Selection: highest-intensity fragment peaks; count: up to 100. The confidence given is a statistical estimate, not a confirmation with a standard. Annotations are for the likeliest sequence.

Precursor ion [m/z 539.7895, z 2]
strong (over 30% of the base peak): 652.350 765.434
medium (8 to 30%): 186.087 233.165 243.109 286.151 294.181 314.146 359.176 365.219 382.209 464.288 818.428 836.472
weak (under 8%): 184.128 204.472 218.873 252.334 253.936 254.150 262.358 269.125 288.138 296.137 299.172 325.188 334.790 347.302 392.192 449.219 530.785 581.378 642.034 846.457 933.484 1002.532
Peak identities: int AN at 186.09, b3 at 243.11, a4 at 286.15, int GMV at 288.14, y2 at 294.18, b4-18 at 296.14, int NAI at 299.17, b4 at 314.15, int GMVA at 359.18, y3 at 365.22, int MVAF at 449.22, y4 at 464.29, precursor-18(2+) at 530.79, y6 at 652.35, y7 at 765.43, y8 at 836.47, y9-17 at 933.48
Match: GANAIGMVAFK 0.99
Formula: C48H79N13O13S
Calculated monoisotopic mass: 1077.5641 Da
From protein: Acetyl-CoA carboxylase (ACC1, Q00955)
Taxon: Saccharomyces cerevisiae
Measured neutral mass: 1077.564 Da
Termini: one end was not made by the enzyme
Order taken from the database: G1-N3, G6-M7, F10-K11

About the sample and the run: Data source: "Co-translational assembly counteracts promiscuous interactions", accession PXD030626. Source species: Saccharomyces cerevisiae. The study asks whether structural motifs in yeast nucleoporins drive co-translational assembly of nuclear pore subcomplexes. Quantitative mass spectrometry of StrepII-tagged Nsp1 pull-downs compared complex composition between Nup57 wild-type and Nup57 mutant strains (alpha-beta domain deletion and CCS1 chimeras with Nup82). Sample conditions: material: affinity pull-down eluate. Proteins were digested with trypsin. The mass spectrometer used for acquisition was Orbitrap Fusion Lumos. The peak lists were processed by MaxQuant, which moves fragments of known charge to their 1+ m/z.